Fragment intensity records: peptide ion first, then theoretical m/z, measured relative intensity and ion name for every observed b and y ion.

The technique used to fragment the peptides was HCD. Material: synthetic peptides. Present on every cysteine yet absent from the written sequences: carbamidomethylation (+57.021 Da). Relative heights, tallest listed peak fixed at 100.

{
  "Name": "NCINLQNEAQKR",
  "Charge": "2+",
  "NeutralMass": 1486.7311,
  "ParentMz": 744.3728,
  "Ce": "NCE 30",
  "mz": [175.119, 275.081, 303.214, 388.165, 431.272, 502.208, 502.310, 550.794, 607.336, 615.292, 631.352, 687.351, 745.395, 873.454, 986.538, 1100.581, 1213.665],
  "ab": [13, 45, 6, 18, 5, 10, 7, 6, 11, 10, 4, 11, 100, 27, 20, 45, 17],
  "ion": ["y1+", "b2+", "y2+", "b3+", "y3+", "b4+", "y4+", "y9++", "y10++", "b5+", "y5+", "y11++", "y6+", "y7+", "y8+", "y9+", "y10+"]
}

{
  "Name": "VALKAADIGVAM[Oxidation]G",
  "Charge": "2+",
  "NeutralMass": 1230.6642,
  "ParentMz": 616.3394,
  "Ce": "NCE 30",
  "mz": [171.113, 223.075, 284.197, 294.112, 391.742, 393.180, 412.292, 420.253, 450.202, 469.787, 483.329, 505.306, 554.366, 563.286, 578.823, 669.393, 678.313, 782.477, 839.499, 938.567, 948.482, 1009.604, 1061.566],
  "ab": [13, 100, 6, 79, 2, 4, 4, 16, 10, 27, 10, 9, 13, 3, 2, 18, 2, 14, 71, 34, 2, 23, 4],
  "ion": ["b2+", "y2+", "b3+", "y3+", "b8++", "y4+", "b4+", "b9++", "y5+", "b10++", "b5+", "b11++", "b6+", "y6+", "b12++", "b7+", "y7+", "b8+", "b9+", "b10+", "y10+", "b11+", "y11+"]
}

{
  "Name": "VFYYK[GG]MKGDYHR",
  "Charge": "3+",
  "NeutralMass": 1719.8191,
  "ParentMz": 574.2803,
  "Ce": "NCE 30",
  "mz": [175.119, 247.144, 312.178, 388.196, 453.716, 475.241, 574.785, 590.268, 647.290, 656.317, 737.848, 775.385, 811.383, 906.425, 946.449, 1148.563],
  "ab": [10, 14, 3, 1, 5, 11, 41, 2, 17, 42, 100, 14, 47, 21, 2, 4],
  "ion": ["y1+", "b2+", "y2+", "y6++", "y7++", "y3+", "y8++", "y4+", "y5+", "y9++", "y10++", "y6+", "y11++", "y7+", "b6+", "y8+"]
}

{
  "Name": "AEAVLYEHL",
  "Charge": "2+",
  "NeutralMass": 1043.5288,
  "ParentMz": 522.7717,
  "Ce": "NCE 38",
  "mz": [201.087, 269.161, 272.124, 371.193, 398.203, 561.267, 674.351, 773.419, 844.456],
  "ab": [100, 91, 45, 2, 20, 26, 24, 7, 9],
  "ion": ["b2+", "y2+", "b3+", "b4+", "y3+", "y4+", "y5+", "y6+", "y7+"]
}

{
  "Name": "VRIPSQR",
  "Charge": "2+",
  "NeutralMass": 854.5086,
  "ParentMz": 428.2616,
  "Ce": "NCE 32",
  "mz": [175.119, 244.135, 256.177, 303.178, 369.261, 378.727, 390.210, 487.262, 553.346, 600.346, 681.404],
  "ab": [80, 6, 35, 8, 21, 6, 6, 100, 21, 60, 21],
  "ion": ["y1+", "y4++", "b2+", "y2+", "b3+", "y6++", "y3+", "y4+", "b5+", "y5+", "b6+"]
}

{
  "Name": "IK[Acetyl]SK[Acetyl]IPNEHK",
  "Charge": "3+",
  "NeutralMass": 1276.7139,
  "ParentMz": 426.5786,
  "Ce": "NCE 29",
  "mz": [147.113, 271.171, 284.172, 284.197, 312.659, 371.229, 413.214, 497.769, 527.257, 541.334, 582.822, 624.310, 654.419, 737.394, 907.500, 994.532],
  "ab": [5, 5, 11, 43, 18, 14, 5, 4, 12, 28, 7, 100, 2, 9, 2, 3],
  "ion": ["y1+", "b4++", "y2+", "b2+", "y5++", "b3+", "y3+", "y8++", "y4+", "b4+", "y9++", "y5+", "b5+", "y6+", "y7+", "y8+"]
}

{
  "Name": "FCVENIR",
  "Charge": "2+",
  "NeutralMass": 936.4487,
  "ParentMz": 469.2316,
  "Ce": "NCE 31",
  "mz": [175.119, 288.203, 308.106, 395.697, 402.246, 531.289, 630.357, 790.388],
  "ab": [10, 2, 21, 6, 12, 42, 100, 41],
  "ion": ["y1+", "y2+", "b2+", "y6++", "y3+", "y4+", "y5+", "y6+"]
}

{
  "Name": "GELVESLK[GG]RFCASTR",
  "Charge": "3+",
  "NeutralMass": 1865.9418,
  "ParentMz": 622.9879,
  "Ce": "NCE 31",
  "mz": [175.119, 187.071, 300.155, 399.224, 434.236, 449.222, 570.291, 594.266, 615.298, 626.833, 670.349, 717.364, 734.870, 741.335, 784.404, 840.946],
  "ab": [4, 18, 24, 2, 2, 5, 7, 2, 2, 8, 39, 2, 100, 2, 63, 27],
  "ion": ["y1+", "b2+", "b3+", "b4+", "y4+", "y7++", "y8++", "y5+", "b6+", "y9++", "y10++", "b11++", "y11++", "y6+", "y12++", "y13++"]
}